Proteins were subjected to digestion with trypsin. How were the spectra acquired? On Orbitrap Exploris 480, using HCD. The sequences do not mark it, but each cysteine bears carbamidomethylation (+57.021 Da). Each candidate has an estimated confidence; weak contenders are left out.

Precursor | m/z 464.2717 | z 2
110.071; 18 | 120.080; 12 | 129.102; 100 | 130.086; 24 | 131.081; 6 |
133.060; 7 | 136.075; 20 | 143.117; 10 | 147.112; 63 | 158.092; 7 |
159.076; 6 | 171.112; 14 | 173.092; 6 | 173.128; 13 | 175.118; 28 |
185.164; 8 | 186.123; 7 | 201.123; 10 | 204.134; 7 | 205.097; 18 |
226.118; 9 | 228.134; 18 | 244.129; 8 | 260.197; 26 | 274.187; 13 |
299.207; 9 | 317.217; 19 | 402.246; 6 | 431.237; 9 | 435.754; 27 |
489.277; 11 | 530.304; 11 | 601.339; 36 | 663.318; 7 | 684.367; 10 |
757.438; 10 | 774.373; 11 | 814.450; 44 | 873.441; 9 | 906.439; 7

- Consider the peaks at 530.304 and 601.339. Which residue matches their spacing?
  It works out to 71.035, which fits alanine (A) (residue mass 71.037).

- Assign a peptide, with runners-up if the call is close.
  IGGVAVQAGR, 99%

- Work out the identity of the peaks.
  175.118 [y1], 431.237 [y4], 530.304 [y5], 601.339 [y6], 814.450 [y9], 171.112 [b2], 228.134 [b3], 158.092 [y1-17], 143.117 [a2]

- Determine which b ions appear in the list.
  b2 and b3.

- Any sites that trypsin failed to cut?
  The peptide contains none.

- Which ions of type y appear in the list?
  y1, y4, y5, y6 and y9.